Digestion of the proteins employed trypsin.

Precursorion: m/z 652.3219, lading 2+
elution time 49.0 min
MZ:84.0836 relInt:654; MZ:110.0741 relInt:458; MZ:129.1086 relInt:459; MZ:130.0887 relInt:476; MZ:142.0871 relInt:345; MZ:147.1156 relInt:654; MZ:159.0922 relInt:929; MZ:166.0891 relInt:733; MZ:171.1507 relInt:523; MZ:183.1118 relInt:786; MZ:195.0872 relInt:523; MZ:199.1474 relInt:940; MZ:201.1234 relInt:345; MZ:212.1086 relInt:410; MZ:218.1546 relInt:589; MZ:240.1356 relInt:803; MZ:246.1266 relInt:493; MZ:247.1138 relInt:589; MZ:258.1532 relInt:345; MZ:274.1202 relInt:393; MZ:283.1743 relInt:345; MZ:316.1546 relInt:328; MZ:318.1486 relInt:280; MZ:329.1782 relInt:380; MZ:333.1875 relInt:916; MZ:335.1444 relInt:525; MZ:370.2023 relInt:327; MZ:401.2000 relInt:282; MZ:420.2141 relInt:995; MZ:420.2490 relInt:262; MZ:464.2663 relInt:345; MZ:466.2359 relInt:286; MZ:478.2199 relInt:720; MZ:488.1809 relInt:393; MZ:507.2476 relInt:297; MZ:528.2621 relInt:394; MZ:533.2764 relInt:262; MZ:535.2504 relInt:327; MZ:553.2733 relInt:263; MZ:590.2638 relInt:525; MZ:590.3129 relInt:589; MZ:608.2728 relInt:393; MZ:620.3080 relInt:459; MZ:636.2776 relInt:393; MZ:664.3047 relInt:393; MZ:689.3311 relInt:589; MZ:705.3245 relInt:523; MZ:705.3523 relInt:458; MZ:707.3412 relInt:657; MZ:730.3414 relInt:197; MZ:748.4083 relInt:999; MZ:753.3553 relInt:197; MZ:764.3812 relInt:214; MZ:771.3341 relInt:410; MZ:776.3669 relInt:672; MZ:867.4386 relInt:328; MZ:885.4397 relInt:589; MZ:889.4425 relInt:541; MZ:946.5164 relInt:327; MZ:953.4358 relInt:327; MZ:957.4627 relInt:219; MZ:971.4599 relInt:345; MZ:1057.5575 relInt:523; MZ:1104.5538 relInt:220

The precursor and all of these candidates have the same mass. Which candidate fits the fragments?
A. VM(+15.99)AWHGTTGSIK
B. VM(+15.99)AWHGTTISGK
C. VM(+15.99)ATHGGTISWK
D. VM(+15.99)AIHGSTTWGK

C, peptide VM(+15.99)ATHGGTISWK.

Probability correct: 99%
Ion assignments: y(1) = 147.1156, y(2) = 333.1875, y(7) = 748.4083, y(10) = 1057.5575, b(2) = 247.1138, b(3) = 318.1486, b(8) = 771.3341, b(10) = 971.4599, y(1)-NH3 = 130.0887, y(8)-H2O = 867.4386, b(10)-H2O = 953.4358, Imm-H = 110.0741, Imm-W = 159.0922